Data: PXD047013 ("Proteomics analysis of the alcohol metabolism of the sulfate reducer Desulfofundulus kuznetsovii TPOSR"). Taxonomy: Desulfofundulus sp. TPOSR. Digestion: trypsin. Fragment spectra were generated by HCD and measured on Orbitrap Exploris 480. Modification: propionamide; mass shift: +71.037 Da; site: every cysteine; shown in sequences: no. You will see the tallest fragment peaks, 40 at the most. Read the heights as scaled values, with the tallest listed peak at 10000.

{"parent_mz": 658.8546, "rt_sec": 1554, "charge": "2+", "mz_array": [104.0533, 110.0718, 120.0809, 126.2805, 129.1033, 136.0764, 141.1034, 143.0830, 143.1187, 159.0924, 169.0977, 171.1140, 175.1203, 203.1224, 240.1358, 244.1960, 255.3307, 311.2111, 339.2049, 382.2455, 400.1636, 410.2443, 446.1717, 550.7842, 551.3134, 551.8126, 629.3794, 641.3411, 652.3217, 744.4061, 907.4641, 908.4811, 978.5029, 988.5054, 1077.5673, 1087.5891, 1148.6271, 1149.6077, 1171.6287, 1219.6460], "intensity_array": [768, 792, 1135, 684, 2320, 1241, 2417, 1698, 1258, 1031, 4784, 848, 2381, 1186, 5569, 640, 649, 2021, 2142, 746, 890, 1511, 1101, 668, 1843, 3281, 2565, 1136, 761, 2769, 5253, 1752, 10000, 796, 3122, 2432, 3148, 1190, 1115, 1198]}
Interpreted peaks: {"175.1203": "y1", "629.3794": "y6", "744.4061": "y7", "907.4641": "y8", "978.5029": "y9", "1077.5673": "y10", "1148.6271": "y11", "1219.6460": "y12", "169.0977": "b2", "240.1358": "b3", "339.2049": "b4", "410.2443": "b5", "141.1034": "a2", "311.2111": "a4", "382.2455": "a5", "143.0830": "internal-AA", "143.1187": "internal-AV-CO", "171.1140": "internal-AV", "136.0764": "imm. Y"}
Candidate: PAAVAYDALQAAR
ID confidence: 99%
Modified residues: none
Elemental formula: C58H93N17O18
Precursor error: +4.7 ppm
Cleavages seen: 8 of 12
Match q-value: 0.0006
Termini: one end was not made by the enzyme